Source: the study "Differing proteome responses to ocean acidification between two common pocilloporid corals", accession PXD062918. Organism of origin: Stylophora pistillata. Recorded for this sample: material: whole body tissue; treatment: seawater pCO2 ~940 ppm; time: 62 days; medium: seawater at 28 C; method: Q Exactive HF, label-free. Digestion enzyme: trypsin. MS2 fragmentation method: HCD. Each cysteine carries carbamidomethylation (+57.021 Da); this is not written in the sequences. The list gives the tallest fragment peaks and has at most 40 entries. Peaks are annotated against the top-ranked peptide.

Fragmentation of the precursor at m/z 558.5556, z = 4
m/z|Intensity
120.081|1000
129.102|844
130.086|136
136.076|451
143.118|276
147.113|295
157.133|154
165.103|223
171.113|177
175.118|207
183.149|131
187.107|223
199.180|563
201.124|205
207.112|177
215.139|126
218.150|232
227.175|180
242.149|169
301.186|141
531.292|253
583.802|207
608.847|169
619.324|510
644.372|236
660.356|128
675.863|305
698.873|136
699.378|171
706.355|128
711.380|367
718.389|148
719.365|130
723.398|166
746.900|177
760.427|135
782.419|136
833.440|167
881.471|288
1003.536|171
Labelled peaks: y1+ 147.113, y7+ 833.440, y9+ 1003.536, y10++ 583.802, y11++ 619.324, y12++ 675.863, y13++ 711.380, y14++ 746.900, y15++ 782.419, b2+ 227.175, b9+ 881.471, y1-H2O+ 129.102, y1-NH3+ 130.086, a2+ 199.180, Y immonium 136.076
Top hit: IINEPTAAAIAYGLDKKEGEK
Posterior probability: 99%
Modified residues: none | Theoretical neutral mass: 2230.1845 Da | Cleavages seen: 10 of 20 | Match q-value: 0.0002 | From protein: 78 kDa glucose-regulated protein (HSPA5, A0A2B4RB99) | Protein's organism: Stylophora pistillata